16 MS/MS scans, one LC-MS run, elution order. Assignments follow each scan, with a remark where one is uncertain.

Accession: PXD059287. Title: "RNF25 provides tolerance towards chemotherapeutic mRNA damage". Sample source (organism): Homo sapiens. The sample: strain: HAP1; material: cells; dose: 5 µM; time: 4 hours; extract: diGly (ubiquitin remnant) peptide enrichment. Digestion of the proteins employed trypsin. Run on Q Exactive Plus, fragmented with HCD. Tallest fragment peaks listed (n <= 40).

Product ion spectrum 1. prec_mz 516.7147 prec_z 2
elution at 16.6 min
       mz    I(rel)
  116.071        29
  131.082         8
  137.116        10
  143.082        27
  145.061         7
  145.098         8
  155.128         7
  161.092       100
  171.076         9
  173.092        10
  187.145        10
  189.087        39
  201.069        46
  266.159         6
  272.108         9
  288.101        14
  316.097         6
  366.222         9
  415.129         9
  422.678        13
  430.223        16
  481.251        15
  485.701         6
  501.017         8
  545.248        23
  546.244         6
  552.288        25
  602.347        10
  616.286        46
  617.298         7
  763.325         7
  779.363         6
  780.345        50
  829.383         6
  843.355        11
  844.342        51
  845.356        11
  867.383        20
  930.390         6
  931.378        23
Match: TSC[+125.0477]ADM[+15.9949]QK[+8.0142]
Conf.: strong, 90%
Other possibilities: none
Peak assignments:
- 155.13: y1+
- 430.22: y3+
- 545.25: y4+
- 616.29: y5+
- 844.34: y6+
- 422.68: y6++
- 931.38: y7+
- 189.09: b2+
- 137.12: y1-H2O+
- 266.16: y2-NH3+
- 366.22: y3-CH4SO+
- 481.25: y4-CH4SO+
- 552.29: y5-CH4SO+
- 780.35: y6-CH4SO+
- 867.38: y7-CH4SO+
- 171.08: b2-H2O+
- 161.09: a2+
- 288.10: int(SC[+125.0477]-CO)
- 316.10: int(SC[+125.0477])
- 415.13: int(C[+125.0477]AD)

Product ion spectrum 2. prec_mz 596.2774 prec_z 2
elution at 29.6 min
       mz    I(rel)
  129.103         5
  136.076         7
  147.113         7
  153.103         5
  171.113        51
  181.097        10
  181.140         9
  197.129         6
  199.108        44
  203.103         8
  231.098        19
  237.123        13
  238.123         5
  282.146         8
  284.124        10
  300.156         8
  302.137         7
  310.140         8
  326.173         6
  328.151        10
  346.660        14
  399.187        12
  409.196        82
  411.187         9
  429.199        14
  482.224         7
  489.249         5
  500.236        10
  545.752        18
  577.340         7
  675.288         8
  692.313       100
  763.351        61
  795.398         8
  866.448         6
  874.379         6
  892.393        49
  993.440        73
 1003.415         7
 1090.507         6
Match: TPTEAPADC[+125.0477]R[+6.0201]
Conf.: strong, 90%
Other possibilities: none
Peak assignments:
- 181.14: y1+
- 409.20: y2+
- 692.31: y5+
- 346.66: y5++
- 763.35: y6+
- 892.39: y7+
- 993.44: y8+
- 545.75: y9++
- 199.11: b2+
- 300.16: b3+
- 429.20: b4+
- 500.24: b5+
- 675.29: y5-NH3+
- 874.38: y7-H2O+
- 181.10: b2-H2O+
- 282.15: b3-H2O+
- 411.19: b4-H2O+
- 482.22: b5-H2O+
- 171.11: a2+
- 203.10: int(TE-CO)
- 231.10: int(TE)
- 284.12: int(PAD)
- 302.14: int(TEA)
- 310.14: int(PTE-H2O)
- 328.15: int(PTE)
- 399.19: int(PTEA)

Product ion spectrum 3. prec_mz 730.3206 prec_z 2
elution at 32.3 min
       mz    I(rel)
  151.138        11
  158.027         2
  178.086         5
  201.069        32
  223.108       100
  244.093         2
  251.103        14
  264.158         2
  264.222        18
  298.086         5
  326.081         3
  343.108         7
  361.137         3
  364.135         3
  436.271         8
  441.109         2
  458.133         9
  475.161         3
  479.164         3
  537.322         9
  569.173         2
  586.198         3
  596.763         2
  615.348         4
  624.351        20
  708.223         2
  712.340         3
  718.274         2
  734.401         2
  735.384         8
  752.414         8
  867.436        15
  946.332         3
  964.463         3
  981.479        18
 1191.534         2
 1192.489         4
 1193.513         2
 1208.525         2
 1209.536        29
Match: SYC[+125.0477]NDQSTGDIK[+4.0251]
Conf.: strong, 90%
Other possibilities: none
Peak assignments:
- 151.14: y1+
- 264.22: y2+
- 436.27: y4+
- 537.32: y5+
- 624.35: y6+
- 752.41: y7+
- 867.44: y8+
- 981.48: y9+
- 1209.54: y10+
- 251.10: b2+
- 479.16: b3+
- 708.22: b5+
- 734.40: y7-H2O+
- 735.38: y7-NH3+
- 1191.53: y10-H2O+
- 596.76: y10-NH3++
- 223.11: a2+
- 244.09: int(DQ)
- 343.11: int(C[+125.0477]N)
- 361.14: int(STGD)
- 458.13: int(C[+125.0477]ND)

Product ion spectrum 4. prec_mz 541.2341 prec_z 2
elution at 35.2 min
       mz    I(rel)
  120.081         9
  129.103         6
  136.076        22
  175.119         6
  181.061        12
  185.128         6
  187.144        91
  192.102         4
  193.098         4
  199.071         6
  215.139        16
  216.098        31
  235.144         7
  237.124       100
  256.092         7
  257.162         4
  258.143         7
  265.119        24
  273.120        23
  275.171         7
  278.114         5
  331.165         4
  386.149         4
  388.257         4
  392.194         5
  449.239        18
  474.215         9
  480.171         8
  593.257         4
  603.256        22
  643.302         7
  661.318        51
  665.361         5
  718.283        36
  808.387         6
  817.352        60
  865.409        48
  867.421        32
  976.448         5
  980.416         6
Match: TYVDQ[+0.9840]AC[+125.0477]R
Conf.: strong, 90%
Other possibilities: none
Peak assignments:
- 175.12: y1+
- 474.22: y3+
- 603.26: y4+
- 718.28: y5+
- 817.35: y6+
- 980.42: y7+
- 265.12: b2+
- 386.15: y2-NH3+
- 237.12: a2+
- 136.08: imm(Y)

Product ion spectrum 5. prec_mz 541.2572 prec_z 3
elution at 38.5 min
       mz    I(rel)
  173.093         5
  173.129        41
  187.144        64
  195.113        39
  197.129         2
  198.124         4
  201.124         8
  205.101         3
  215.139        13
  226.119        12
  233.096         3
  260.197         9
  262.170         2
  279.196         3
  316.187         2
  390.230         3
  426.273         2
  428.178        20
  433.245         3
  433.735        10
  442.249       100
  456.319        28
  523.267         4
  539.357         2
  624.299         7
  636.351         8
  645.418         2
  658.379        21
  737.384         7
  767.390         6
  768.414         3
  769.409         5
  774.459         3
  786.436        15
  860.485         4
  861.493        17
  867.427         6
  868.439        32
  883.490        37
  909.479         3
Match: no confident match

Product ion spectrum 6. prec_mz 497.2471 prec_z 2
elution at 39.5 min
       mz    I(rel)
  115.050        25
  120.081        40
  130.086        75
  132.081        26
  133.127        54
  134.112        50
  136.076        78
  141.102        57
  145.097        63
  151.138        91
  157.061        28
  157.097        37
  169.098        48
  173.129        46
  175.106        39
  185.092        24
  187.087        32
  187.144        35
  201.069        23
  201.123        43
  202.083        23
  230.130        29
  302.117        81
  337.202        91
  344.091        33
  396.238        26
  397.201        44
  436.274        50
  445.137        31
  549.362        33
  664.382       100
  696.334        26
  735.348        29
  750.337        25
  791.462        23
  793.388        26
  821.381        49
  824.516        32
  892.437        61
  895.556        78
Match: TC[+125.0477]DLVGEK[+4.0251]
Conf.: strong, 90%
Other possibilities: none
Peak assignments:
- 151.14: y1+
- 337.20: y3+
- 436.27: y4+
- 549.36: y5+
- 664.38: y6+
- 892.44: y7+
- 445.14: b3+
- 133.13: y1-H2O+
- 134.11: y1-NH3+
- 302.12: a2+

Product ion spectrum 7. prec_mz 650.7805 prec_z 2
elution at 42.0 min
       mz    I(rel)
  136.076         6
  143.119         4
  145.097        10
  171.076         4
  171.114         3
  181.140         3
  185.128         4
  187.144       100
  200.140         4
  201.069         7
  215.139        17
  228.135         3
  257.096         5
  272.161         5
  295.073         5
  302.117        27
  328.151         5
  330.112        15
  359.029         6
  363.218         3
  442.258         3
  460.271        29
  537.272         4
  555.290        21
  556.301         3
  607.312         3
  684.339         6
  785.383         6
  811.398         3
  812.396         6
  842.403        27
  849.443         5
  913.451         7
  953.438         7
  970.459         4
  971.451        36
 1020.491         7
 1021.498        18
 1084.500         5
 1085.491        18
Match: TC[+125.0477]EGTEPWSR[+10.0083]
Conf.: strong, 90%
Other possibilities: none
Peak assignments:
- 185.13: y1+
- 272.16: y2+
- 555.29: y4+
- 684.34: y5+
- 785.38: y6+
- 842.40: y7+
- 971.45: y8+
- 330.11: b2+
- 537.27: y4-H2O+
- 953.44: y8-H2O+
- 302.12: a2+
- 328.15: int(TEP)

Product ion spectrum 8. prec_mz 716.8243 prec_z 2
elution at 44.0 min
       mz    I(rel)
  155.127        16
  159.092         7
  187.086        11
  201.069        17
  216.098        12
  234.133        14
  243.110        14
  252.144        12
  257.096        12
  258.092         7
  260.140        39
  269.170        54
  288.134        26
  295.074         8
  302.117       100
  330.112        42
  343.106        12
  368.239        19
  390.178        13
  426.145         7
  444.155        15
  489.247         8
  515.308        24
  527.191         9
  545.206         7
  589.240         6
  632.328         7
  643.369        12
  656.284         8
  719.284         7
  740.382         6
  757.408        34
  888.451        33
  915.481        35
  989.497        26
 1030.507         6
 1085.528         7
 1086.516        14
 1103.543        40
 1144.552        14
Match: TC[+125.0477]NTMNQFVNK[+8.0142]
Conf.: strong, 90%
Other possibilities: none
Peak assignments:
- 155.13: y1+
- 269.17: y2+
- 368.24: y3+
- 515.31: y4+
- 643.37: y5+
- 757.41: y6+
- 888.45: y7+
- 989.50: y8+
- 1103.54: y9+
- 330.11: b2+
- 444.16: b3+
- 545.21: b4+
- 252.14: y2-NH3+
- 740.38: y6-NH3+
- 1085.53: y9-H2O+
- 1086.52: y9-NH3+
- 426.15: b3-H2O+
- 527.19: b4-H2O+
- 302.12: a2+
- 216.10: int(NT)
- 243.11: int(NQ)
- 343.11: int(C[+125.0477]N)
- 390.18: int(NQF)
- 489.25: int(NQFV)

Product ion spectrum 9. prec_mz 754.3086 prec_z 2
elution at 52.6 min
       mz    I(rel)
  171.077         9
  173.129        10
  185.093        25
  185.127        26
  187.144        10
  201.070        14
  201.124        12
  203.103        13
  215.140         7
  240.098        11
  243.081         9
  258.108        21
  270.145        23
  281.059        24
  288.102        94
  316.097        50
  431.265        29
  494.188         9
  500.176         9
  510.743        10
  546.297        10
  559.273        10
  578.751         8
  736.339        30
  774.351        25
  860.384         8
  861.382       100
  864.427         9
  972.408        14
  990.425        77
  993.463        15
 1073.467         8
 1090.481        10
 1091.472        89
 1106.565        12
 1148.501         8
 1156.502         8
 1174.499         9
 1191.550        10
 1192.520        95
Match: SC[+125.0477]TTESC[+125.0477]DFVR[+10.0083]
Conf.: strong, 90%
Other possibilities: none
Peak assignments:
- 185.13: y1+
- 431.27: y3+
- 546.30: y4+
- 774.35: y5+
- 861.38: y6+
- 990.43: y7+
- 1091.47: y8+
- 1192.52: y9+
- 316.10: b2+
- 972.41: y7-H2O+
- 1073.47: y8-H2O+
- 1174.50: y9-H2O+
- 288.10: a2+
- 185.09: int(TT-H2O)
- 203.10: int(TT)

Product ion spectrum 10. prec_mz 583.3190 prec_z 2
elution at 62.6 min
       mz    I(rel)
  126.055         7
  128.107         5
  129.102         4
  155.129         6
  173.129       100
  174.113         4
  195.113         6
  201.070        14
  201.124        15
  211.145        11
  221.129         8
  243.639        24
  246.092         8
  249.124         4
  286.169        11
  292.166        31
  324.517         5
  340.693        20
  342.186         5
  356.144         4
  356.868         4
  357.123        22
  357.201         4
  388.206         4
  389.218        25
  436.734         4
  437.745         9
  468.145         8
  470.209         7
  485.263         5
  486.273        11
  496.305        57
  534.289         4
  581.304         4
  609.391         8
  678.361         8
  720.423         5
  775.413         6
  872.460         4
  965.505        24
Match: TVC[+125.0477]QIPLMK[+8.0142]
Conf.: weak, 50%
Other possibilities: anything else [weak, 50%]
Peak assignments:
- 155.13: y1+
- 286.17: y2+
- 496.31: y4+
- 609.39: y5+
- 965.51: y7+
- 201.12: b2+
- 720.42: y6-NH3+
- 173.13: a2+
- 211.15: int(IP)
- 342.19: int(PLM)
- 357.12: int(C[+125.0477]Q)
- 470.21: int(C[+125.0477]QI)

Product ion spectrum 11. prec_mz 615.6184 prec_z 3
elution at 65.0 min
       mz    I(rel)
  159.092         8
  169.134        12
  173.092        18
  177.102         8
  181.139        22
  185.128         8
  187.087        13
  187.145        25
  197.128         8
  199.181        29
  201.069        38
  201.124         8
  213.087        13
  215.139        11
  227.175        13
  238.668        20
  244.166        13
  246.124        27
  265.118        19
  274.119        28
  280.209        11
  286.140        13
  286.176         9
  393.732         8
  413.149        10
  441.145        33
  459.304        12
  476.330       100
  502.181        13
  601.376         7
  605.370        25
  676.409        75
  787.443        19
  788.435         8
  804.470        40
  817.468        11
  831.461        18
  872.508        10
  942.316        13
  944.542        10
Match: SWC[+125.0477]PDC[+125.0477]VQAEPVVR[+6.0201]
Conf.: strong, 90%
Other possibilities: none
Peak assignments:
- 181.14: y1+
- 280.21: y2+
- 476.33: y4+
- 238.67: y4++
- 605.37: y5+
- 676.41: y6+
- 804.47: y7+
- 274.12: b2+
- 502.18: b3+
- 942.32: b6+
- 459.30: y4-NH3+
- 787.44: y7-NH3+
- 393.73: y7-H2O++
- 246.12: a2+
- 169.13: int(PV-CO)
- 197.13: int(PV)
- 213.09: int(PD)
- 441.15: int(C[+125.0477]PD)
- 159.09: imm(W)

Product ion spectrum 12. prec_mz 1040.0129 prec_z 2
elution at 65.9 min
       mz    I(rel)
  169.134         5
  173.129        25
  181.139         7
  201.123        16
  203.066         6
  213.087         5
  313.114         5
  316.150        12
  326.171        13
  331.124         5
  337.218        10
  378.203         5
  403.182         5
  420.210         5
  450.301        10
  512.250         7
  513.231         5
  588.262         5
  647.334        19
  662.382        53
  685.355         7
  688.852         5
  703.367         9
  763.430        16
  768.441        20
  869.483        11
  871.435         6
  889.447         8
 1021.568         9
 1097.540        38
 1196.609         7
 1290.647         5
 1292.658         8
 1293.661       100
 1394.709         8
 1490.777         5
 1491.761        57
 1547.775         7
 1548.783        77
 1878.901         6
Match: TVDSQGPTPVC[+125.0477]TPTFLER[+6.0201]
Conf.: strong, 90%
Other possibilities: none
Peak assignments:
- 181.14: y1+
- 768.44: y6+
- 869.48: y7+
- 1097.54: y8+
- 1196.61: y9+
- 1293.66: y10+
- 647.33: y10++
- 1394.71: y11+
- 1491.76: y12+
- 1548.78: y13+
- 1878.90: y16+
- 201.12: b2+
- 316.15: b3+
- 403.18: b4+
- 588.26: b6+
- 688.85: y11-H2O++
- 513.23: b5-H2O+
- 173.13: a2+
- 203.07: int(DS)
- 313.11: int(DSQ-H2O)
- 331.12: int(DSQ)

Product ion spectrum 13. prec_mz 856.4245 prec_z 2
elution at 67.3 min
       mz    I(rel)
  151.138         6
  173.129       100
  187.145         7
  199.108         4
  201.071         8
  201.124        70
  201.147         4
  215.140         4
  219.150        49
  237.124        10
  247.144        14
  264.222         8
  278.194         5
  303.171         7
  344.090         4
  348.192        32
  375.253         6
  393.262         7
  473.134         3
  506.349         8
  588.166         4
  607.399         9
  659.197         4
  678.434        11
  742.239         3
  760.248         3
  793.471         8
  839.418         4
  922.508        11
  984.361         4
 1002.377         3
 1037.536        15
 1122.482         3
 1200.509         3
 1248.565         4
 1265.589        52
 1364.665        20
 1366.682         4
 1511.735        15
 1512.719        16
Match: TVFVC[+125.0477]DEDATLELK[+4.0251]
Conf.: strong, 90%
Other possibilities: none
Peak assignments:
- 151.14: y1+
- 264.22: y2+
- 393.26: y3+
- 506.35: y4+
- 607.40: y5+
- 678.43: y6+
- 793.47: y7+
- 922.51: y8+
- 1037.54: y9+
- 1265.59: y10+
- 1364.67: y11+
- 1511.74: y12+
- 201.12: b2+
- 348.19: b3+
- 375.25: y3-H2O+
- 1248.57: y10-NH3+
- 173.13: a2+
- 187.15: int(TL-CO)
- 215.14: int(TL)
- 219.15: int(VF-CO)
- 247.14: int(VF)
- 344.09: int(C[+125.0477]D)
- 473.13: int(C[+125.0477]DE)
- 588.17: int(C[+125.0477]DED)

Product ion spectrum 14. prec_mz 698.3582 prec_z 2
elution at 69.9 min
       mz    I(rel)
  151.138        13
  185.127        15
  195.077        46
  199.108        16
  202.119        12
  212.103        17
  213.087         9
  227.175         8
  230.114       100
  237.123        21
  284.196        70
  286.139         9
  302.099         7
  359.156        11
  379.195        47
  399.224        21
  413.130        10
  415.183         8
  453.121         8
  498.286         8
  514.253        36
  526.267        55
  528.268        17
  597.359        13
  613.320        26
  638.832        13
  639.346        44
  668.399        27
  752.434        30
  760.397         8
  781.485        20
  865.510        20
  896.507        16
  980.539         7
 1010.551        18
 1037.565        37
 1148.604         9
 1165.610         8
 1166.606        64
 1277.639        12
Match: TQEGDILLFC[+125.0477]K[+4.0251]
Conf.: strong, 90%
Other possibilities: none
Peak assignments:
- 151.14: y1+
- 379.20: y2+
- 526.27: y3+
- 639.35: y4+
- 752.43: y5+
- 865.51: y6+
- 980.54: y7+
- 1037.57: y8+
- 1166.61: y9+
- 230.11: b2+
- 359.16: b3+
- 1148.60: y9-H2O+
- 1277.64: y10-NH3+
- 638.83: y10-H2O++
- 212.10: b2-H2O+
- 213.09: b2-NH3+
- 202.12: a2+
- 227.18: int(IL)
- 286.14: int(GDI)
- 302.10: int(EGD)
- 399.22: int(GDIL)
- 415.18: int(EGDI)

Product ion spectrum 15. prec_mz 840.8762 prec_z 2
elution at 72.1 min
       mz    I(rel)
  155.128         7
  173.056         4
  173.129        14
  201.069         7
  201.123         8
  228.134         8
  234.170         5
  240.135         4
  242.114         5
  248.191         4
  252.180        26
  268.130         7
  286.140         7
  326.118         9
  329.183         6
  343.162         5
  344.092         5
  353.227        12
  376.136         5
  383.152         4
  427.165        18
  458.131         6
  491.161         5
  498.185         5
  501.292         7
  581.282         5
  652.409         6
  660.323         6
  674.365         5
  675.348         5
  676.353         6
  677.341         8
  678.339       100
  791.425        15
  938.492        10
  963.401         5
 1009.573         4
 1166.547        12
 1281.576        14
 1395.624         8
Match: GDLNDC[+125.0477]FIPC[+125.0477]TPK[+8.0142]
Conf.: strong, 90%
Other possibilities: none
Peak assignments:
- 155.13: y1+
- 252.18: y2+
- 353.23: y3+
- 581.28: y4+
- 678.34: y5+
- 791.43: y6+
- 938.49: y7+
- 1166.55: y8+
- 1281.58: y9+
- 1395.62: y10+
- 173.06: b2+
- 286.14: b3+
- 234.17: y2-H2O+
- 660.32: y5-H2O+
- 268.13: b3-H2O+
- 383.15: b4-NH3+
- 498.19: b5-NH3+
- 228.13: int(LN)
- 326.12: int(PC[+125.0477])
- 343.16: int(DLN)
- 344.09: int(DC[+125.0477])
- 376.14: int(C[+125.0477]F)
- 427.17: int(PC[+125.0477]T)
- 491.16: int(DC[+125.0477]F)

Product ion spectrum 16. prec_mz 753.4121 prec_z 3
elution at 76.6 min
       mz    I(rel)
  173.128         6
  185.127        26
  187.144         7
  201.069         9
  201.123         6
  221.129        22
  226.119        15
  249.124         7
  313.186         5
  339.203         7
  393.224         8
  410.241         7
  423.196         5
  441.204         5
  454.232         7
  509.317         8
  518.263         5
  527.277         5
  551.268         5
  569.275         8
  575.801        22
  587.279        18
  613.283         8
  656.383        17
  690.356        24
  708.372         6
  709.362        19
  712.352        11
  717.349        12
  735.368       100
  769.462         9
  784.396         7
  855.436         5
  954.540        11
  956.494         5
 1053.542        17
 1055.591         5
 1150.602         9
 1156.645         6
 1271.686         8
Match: TFSTVLPQIDTTGQLFVQTR[Label:13C(6)]
Conf.: strong, 90%
Other possibilities: none
Modifications: a heavy SILAC label on R20 | Chemical formula: C95[13C]6H162N26O32 | Monoisotopic mass: 2257.2050 Da
Peak assignments:
- 410.24: y3+
- 509.32: y4+
- 656.38: y5+
- 769.46: y6+
- 954.54: y8+
- 1055.59: y9+
- 1156.65: y10+
- 1271.69: y11+
- 249.12: b2+
- 393.22: y3-NH3+
- 518.26: b5-H2O+
- 221.13: a2+
- 339.20: int(LPQ)
- 454.23: int(PQID)